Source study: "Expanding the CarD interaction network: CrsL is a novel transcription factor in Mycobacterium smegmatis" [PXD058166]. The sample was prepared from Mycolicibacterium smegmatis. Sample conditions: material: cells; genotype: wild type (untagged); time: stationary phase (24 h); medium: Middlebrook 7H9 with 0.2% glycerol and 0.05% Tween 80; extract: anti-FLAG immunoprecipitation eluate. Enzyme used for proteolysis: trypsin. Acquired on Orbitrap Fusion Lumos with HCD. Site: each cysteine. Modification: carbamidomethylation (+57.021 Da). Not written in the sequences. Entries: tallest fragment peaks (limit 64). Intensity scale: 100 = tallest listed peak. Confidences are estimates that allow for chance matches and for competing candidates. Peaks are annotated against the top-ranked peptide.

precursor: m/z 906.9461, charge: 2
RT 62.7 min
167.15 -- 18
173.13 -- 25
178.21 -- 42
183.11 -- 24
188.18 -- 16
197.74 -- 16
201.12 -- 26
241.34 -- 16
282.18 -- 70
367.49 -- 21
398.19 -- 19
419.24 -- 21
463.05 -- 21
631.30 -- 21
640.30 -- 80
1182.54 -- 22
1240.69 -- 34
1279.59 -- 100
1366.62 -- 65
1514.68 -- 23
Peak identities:
- y3, 419.24
- y9, 1182.54
- y10, 1279.59
- y10++, 640.30
- y11, 1366.62
- b2, 201.12
- y10-H2O++, 631.30
- b2-H2O, 183.11
- b3-H2O, 282.18
- a2, 173.13
Best hit: VTVFSPSEW(+31.99)ELSFPR 35%
Neutral mass: 1811.878 Da